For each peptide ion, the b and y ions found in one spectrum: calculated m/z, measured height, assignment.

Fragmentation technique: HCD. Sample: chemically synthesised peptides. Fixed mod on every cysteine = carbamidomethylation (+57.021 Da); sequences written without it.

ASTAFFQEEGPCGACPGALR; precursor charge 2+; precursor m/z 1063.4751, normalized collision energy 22
(175.12,190) = y1,
(288.20,170) = y2,
(478.23,160) = b5,
(513.31,1000) = y5,
(625.30,170) = b6,
(673.35,630) = y6,
(753.36,170) = b7,
(801.40,180) = y8,
(824.86,190) = y15^2,
(882.40,240) = b8,
(898.40,190) = y16^2,
(984.44,90) = y18^2,
(1011.44,300) = b9,
(1058.49,620) = y10,
(1068.46,300) = b10,
(1115.51,920) = y11,
(1244.55,590) = y12,
(1325.55,80) = b12,
(1373.59,490) = y13,
(1453.61,290) = b14,
(1501.65,380) = y14,
(1613.64,520) = b15,
(1648.72,290) = y15,
(1951.83,80) = b19

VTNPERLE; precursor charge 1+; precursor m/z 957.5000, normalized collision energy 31
(315.17,170) = b3,
(417.25,690) = y3,
(541.26,80) = b5,
(643.34,510) = y5,
(697.36,1000) = b6,
(757.38,140) = y6,
(810.45,580) = b7

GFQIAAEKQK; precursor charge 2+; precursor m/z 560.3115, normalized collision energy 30
(147.11,85) = y1,
(205.10,310) = b2,
(275.17,85) = y2,
(333.16,704) = b3,
(337.70,28) = y6^2,
(394.24,14) = y7^2,
(403.27,155) = y3,
(446.24,99) = b4,
(458.27,211) = y8^2,
(517.28,42) = b5,
(531.80,70) = y9^2,
(532.31,155) = y4,
(588.31,28) = b6,
(603.35,380) = y5,
(674.38,1000) = y6,
(717.36,28) = b7,
(787.47,662) = y7,
(915.53,169) = y8,
(973.51,42) = b9

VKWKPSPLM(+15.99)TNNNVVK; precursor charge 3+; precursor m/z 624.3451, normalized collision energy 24
(147.11,71) = y1,
(228.17,214) = b2,
(573.30,143) = y10^2,
(592.83,143) = b10^2,
(665.35,286) = y12^2,
(729.39,71) = y13^2,
(788.43,143) = y7,
(813.43,143) = b14^2,
(822.43,1000) = y14^2,
(935.46,143) = y8

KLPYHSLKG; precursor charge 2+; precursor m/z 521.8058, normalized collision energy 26
(204.13,70) = y2,
(242.19,180) = b2,
(363.70,30) = b6^2,
(401.22,250) = y7^2,
(404.25,30) = y4,
(457.76,40) = y8^2,
(484.29,100) = b8^2,
(541.31,50) = y5,
(704.37,20) = y6,
(726.39,110) = b6,
(801.43,1000) = y7,
(839.48,80) = b7,
(914.51,150) = y8

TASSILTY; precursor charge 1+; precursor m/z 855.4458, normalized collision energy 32
(173.09,1000) = b2,
(182.08,158) = y1,
(260.12,474) = b3,
(283.13,500) = y2,
(347.16,684) = b4,
(396.21,290) = y3,
(460.24,710) = b5,
(509.30,53) = y4,
(573.32,211) = b6,
(674.37,79) = b7